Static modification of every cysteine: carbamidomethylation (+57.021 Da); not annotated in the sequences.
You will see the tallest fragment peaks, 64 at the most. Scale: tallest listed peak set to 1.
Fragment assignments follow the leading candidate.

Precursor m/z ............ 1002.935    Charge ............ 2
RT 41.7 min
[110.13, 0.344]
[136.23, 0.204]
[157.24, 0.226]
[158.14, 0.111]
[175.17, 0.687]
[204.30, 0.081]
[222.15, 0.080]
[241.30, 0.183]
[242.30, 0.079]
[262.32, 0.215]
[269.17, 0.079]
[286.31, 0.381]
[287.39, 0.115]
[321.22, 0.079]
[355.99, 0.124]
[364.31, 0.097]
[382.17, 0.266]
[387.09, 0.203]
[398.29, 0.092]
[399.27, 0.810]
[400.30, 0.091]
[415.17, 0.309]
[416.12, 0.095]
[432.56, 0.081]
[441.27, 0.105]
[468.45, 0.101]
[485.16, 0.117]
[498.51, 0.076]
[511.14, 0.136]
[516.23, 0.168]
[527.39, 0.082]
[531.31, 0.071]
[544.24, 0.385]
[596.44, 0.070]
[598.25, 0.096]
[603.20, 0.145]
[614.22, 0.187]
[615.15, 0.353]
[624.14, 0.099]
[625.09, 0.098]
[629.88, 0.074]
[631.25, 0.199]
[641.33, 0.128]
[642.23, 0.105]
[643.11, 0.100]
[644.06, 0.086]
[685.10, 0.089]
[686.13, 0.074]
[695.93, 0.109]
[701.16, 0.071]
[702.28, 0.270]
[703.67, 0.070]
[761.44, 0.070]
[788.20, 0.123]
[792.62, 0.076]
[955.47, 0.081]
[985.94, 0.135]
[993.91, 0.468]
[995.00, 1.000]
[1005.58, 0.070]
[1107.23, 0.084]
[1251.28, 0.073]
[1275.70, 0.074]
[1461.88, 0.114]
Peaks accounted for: 175.17 = y1 +R, 262.32 = y2 +S, 399.27 = y3 +H, 615.15 = y5 +SE, 702.28 = y6 +S, 1461.88 = y12, 286.31 = b2 +RE, 415.17 = b3 +E, 544.24 = b4 +E, 631.25 = b5 +S, 695.93 = b11++, 157.24 = y1-H2O, 382.17 = y3-NH3, 511.14 = y4-NH3, 598.25 = y5-NH3, 269.17 = b2-NH3, 398.29 = b3-NH3, 527.39 = b4-NH3, 614.22 = b5-NH3, 761.44 = b6-NH3, 387.09 = a3, 516.23 = a4, 603.20 = a5, 1275.70 = a10, 993.91 = precursor-H2O++, 110.13 = imm H, 136.23 = imm Y, 400.30 = y3 M+1, 416.12 = b3 M+1
Interpretation: REEESFNTYFSSEHSR
Confidence: 0.99
Monoisotopic mass: 2003.8609 Da; Bond coverage: 9 of 15; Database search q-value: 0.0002; Protein match: Rootletin (Crocc, Q8CJ40); Species: Mus musculus; Observed mass: 2003.855 Da

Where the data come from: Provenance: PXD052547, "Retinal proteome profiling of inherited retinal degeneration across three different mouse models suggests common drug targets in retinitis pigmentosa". Origin (species): Mus musculus. Experimental condition: material: retina; genotype: RhoP23H/WT heterozygous; health: retinitis pigmentosa model (autosomal dominant). Peptides were produced with trypsin as the protease. Fragment spectra were generated by HCD and measured on Orbitrap Fusion Lumos. Expect fragment mass errors of up to 0.5 m/z.